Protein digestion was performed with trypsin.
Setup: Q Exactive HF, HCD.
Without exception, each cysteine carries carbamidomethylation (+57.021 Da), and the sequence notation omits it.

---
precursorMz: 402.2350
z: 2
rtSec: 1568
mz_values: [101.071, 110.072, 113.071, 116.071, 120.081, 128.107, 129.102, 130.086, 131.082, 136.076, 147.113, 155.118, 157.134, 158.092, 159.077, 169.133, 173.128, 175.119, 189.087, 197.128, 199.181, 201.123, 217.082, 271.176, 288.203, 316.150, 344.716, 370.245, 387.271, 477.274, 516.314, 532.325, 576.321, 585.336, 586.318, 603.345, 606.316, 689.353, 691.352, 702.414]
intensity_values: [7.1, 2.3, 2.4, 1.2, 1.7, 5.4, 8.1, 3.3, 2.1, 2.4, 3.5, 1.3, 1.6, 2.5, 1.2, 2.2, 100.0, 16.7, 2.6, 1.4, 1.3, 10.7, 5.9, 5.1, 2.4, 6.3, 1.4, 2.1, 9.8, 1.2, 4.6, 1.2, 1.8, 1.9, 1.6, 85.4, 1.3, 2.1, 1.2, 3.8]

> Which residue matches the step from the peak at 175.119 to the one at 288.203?
They sit 113.084 apart, and that matches leucine or isoleucine (L/I) (residue mass 113.084).

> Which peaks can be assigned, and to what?
175.119 y1; 288.203 y2; 387.271 y3; 516.314 y4; 603.345 y5; 702.414 y6; 201.123 b2; 158.092 y1-NH3; 271.176 y2-NH3; 370.245 y3-NH3; 585.336 y5-H2O; 586.318 y5-NH3; 173.128 a2; 189.087 internal-SE-CO; 217.082 internal-SE; 316.150 internal-VSE

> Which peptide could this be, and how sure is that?
TVSEVLR
How sure: almost certain, 99%

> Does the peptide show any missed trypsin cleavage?
No site was missed.